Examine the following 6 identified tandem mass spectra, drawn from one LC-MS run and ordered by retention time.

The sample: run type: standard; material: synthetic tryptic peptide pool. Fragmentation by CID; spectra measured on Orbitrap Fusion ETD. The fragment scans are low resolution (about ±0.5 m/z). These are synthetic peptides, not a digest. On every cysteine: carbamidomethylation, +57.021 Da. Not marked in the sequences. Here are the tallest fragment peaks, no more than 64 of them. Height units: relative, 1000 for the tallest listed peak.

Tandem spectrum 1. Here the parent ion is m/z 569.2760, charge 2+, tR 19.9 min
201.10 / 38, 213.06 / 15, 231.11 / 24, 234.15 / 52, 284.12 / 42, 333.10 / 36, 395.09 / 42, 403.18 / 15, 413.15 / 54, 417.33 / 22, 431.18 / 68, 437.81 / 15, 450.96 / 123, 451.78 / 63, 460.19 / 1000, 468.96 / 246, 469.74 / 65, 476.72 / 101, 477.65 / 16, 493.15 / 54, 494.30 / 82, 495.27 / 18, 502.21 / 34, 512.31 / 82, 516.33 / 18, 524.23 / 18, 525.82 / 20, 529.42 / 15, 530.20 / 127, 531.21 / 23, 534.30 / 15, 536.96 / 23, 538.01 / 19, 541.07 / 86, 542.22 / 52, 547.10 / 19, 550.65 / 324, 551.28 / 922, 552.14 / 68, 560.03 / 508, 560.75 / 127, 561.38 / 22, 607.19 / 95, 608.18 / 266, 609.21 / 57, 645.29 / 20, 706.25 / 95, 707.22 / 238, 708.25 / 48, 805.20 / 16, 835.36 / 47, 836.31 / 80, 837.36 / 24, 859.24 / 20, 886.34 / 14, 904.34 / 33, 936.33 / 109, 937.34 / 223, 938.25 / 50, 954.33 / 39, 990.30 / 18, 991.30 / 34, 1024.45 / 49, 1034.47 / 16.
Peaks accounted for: 234.15: y2 | 333.10: y3 | 493.15: y4 | 608.18: y5 | 707.22: y6 | 836.31: y7 | 937.34: y8 | 1024.45: y9 | 201.10: b2 | 431.18: b4 | 530.20: b5 | 904.34: b8 | 991.30: b9 | 460.19: y8-H2O 2+ | 284.12: b3-H2O | 413.15: b4-H2O | 886.34: b8-H2O | 502.21: a5 | 560.03: p-H2O 2+ | 531.21: b5 isotope | 609.21: y5 isotope | 708.25: y6 isotope | 837.36: y7 isotope | 938.25: y8 isotope
Suggested sequence: LSTEVN[Deamidated]CVSK
Posterior probability: 98%

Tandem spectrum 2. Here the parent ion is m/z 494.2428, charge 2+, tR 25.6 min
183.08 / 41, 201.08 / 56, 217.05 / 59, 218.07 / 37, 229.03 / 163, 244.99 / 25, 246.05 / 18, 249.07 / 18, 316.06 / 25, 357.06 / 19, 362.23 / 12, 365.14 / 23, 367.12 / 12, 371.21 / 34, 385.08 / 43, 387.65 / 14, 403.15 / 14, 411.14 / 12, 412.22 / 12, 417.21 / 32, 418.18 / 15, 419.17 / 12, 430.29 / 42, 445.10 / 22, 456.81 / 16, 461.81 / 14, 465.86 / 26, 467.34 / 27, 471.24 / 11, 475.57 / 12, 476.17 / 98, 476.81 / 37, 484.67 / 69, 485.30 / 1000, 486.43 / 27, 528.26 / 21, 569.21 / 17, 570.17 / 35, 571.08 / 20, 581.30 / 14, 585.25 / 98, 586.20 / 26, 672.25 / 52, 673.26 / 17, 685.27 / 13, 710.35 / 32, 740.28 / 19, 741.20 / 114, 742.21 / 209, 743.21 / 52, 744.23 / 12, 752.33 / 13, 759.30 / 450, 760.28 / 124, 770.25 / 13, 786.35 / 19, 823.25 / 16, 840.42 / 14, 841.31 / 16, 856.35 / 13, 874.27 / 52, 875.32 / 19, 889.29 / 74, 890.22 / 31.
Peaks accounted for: 218.07: y2 | 365.14: y3 | 528.26: y4 | 585.25: y5 | 672.25: y6 | 759.30: y7 | 874.27: y8 | 229.03: b2 | 316.06: b3 | 741.20: y7-H2O | 385.08: b4-H2O | 742.21: y7-NH3 or a7 | 485.30: p-H2O 2+ | 586.20: y5 isotope | 673.26: y6 isotope | 760.28: y7 isotope | 875.32: y8 isotope
Suggested sequence: LDSSGYFAK
Posterior probability: 99%

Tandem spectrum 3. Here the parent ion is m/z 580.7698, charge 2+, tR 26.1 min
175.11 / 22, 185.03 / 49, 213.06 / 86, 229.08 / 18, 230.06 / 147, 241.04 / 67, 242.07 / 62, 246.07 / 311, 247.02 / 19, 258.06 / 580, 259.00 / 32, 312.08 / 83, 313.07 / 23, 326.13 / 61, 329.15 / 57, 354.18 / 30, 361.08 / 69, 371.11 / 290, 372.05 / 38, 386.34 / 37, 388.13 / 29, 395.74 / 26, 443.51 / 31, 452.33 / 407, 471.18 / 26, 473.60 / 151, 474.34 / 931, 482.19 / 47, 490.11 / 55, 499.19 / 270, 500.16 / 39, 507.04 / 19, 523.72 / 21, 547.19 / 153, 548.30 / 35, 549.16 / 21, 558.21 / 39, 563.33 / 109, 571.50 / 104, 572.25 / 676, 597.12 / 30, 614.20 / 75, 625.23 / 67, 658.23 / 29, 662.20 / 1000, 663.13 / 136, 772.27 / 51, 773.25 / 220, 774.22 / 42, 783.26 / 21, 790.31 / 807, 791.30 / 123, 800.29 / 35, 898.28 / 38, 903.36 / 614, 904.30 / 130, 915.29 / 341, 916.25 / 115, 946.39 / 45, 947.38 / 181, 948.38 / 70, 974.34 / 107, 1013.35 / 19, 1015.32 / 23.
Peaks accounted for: 175.11: y1 | 246.07: y2 | 361.08: y3 | 490.11: y4 | 547.19: y5 | 662.20: y6 | 790.31: y7 | 395.74: y7 2+ | 903.36: y8 | 452.33: y8 2+ | 974.34: y9 | 258.06: b2 | 371.11: b3 | 499.19: b4 | 614.20: b5 | 800.29: b7 | 915.29: b8 | 229.08: y2-NH3 | 773.25: y7-NH3 | 482.19: b4-NH3 | 597.12: b5-NH3 | 783.26: b7-NH3 | 898.28: b8-NH3 | 230.06: a2 | 471.18: a4 | 572.25: p-H2O 2+ | 372.05: b3 isotope | 500.16: b4 isotope | 548.30: y5 isotope | 663.13: y6 isotope | 774.22: y7-NH3 isotope | 791.30: y7 isotope | 904.30: y8 isotope | 916.25: b8 isotope
Suggested sequence: WAIQN[Deamidated]GEDAR
Posterior probability: 99%

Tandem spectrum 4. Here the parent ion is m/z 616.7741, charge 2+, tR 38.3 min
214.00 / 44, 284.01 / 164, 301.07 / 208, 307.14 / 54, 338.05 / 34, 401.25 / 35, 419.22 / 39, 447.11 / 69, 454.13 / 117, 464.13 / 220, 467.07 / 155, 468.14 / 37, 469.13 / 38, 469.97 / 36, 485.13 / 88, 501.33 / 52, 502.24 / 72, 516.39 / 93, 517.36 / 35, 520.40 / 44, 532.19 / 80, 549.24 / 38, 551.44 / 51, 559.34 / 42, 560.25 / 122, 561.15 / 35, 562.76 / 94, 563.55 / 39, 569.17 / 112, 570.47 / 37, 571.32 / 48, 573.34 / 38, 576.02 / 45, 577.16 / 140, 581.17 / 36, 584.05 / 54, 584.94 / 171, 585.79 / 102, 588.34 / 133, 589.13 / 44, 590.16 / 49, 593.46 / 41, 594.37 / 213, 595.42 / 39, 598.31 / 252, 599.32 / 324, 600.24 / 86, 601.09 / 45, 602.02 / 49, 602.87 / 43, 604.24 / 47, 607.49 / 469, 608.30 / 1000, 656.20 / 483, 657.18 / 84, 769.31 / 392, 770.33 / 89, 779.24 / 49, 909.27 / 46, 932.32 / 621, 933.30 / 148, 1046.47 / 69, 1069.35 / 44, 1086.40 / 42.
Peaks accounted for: 307.14: y2 | 454.13: y3 | 569.17: y4 | 656.20: y5 | 769.31: y6 | 932.32: y7 | 1046.47: y8 | 301.07: b2 | 464.13: b3 | 577.16: b4 | 779.24: b6 | 1086.40: b8 | 284.01: b2-NH3 | 447.11: b3-NH3 | 559.34: b4-H2O | 560.25: b4-NH3 | 909.27: b7-NH3 | 1069.35: b8-NH3 | 549.24: a4 | 607.49: p-H2O 2+ | 561.15: b4-NH3 isotope | 657.18: y5 isotope | 770.33: y6 isotope | 933.30: y7 isotope
Suggested sequence: WNYISDFCK
Posterior probability: 99%

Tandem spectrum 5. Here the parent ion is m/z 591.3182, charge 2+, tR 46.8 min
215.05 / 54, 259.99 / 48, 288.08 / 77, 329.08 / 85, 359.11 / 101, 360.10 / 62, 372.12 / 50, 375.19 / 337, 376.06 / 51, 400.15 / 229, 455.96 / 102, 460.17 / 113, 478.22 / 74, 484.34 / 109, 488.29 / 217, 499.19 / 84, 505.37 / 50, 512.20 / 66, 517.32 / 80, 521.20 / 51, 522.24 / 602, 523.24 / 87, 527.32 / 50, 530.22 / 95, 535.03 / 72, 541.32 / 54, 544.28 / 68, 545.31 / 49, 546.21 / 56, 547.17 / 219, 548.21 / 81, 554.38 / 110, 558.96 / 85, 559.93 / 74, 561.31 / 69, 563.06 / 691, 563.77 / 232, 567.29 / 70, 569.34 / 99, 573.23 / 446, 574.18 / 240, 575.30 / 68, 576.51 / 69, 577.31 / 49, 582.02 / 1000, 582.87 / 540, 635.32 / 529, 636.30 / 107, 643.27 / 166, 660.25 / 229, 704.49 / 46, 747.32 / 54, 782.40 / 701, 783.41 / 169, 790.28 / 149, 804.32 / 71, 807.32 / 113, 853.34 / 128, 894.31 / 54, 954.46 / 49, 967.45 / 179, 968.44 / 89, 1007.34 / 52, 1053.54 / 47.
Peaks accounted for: 288.08: y2 | 375.19: y3 | 522.24: y4 | 635.32: y5 | 782.40: y6 | 853.34: y7 | 967.45: y8 | 484.34: y8 2+ | 215.05: b2 | 329.08: b3 | 400.15: b4 | 547.17: b5 | 660.25: b6 | 807.32: b7 | 894.31: b8 | 1007.34: b9 | 530.22: b5-NH3 | 643.27: b6-NH3 | 790.28: b7-NH3 | 372.12: a4 | 582.02: p-H2O 2+ | 376.06: y3 isotope | 523.24: y4 isotope | 548.21: b5 isotope | 636.30: y5 isotope | 783.41: y6 isotope | 968.44: y8 isotope
Suggested sequence: VN[Deamidated]NAFLFSIR
Posterior probability: 90%

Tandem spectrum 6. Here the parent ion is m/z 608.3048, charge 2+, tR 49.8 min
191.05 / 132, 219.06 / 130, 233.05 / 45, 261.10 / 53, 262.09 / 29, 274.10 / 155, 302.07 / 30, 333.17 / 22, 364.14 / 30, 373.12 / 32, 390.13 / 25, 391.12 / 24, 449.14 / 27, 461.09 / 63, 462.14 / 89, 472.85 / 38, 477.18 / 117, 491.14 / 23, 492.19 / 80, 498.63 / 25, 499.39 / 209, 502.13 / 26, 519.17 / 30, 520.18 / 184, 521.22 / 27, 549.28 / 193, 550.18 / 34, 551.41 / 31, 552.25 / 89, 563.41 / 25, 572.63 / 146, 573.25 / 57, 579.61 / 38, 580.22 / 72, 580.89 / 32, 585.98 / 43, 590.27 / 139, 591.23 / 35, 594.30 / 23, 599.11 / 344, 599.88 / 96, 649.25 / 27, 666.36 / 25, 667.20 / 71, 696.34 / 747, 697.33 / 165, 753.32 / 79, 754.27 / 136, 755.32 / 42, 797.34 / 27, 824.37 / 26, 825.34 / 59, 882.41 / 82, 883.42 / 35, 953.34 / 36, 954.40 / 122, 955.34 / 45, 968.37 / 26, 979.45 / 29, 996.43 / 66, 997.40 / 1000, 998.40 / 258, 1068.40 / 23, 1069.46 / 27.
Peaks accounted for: 462.14: y4 | 549.28: y5 | 696.34: y6 | 882.41: y7 | 997.40: y8 | 499.39: y8 2+ | 572.63: y9 2+ | 219.06: b2 | 520.18: b4 | 667.20: b5 | 754.27: b6 | 968.37: b8 | 1069.46: b9 | 979.45: y8-H2O | 502.13: b4-H2O | 649.25: b5-H2O | 191.05: a2 | 492.19: a4 | 599.11: p-H2O 2+ | 521.22: b4 isotope | 550.18: y5 isotope | 697.33: y6 isotope | 755.32: b6 isotope | 883.42: y7 isotope | 998.40: y8 isotope
Suggested sequence: AFN[Deamidated]WFSTLTK
Posterior probability: 95%